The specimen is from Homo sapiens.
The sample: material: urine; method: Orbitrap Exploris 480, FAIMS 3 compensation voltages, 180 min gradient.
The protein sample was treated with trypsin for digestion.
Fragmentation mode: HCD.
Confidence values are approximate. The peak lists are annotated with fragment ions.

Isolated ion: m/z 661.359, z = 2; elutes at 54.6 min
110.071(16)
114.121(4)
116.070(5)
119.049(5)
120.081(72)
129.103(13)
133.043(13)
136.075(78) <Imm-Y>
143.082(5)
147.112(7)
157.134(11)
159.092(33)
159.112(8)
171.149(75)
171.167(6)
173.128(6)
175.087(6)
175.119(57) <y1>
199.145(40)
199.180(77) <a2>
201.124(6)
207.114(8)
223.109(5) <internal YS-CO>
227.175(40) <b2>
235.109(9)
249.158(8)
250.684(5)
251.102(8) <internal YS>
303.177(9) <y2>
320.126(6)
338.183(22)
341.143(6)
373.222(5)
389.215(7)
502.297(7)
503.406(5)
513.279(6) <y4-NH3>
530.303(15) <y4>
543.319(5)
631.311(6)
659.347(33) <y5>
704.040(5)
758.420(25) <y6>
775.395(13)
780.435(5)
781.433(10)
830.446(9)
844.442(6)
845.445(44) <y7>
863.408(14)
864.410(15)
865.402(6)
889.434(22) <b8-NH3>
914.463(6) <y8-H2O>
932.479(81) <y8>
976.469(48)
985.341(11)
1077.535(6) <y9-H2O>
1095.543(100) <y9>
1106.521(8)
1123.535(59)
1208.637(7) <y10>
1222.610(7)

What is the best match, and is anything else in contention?
LLYSSVENIQR - 0.99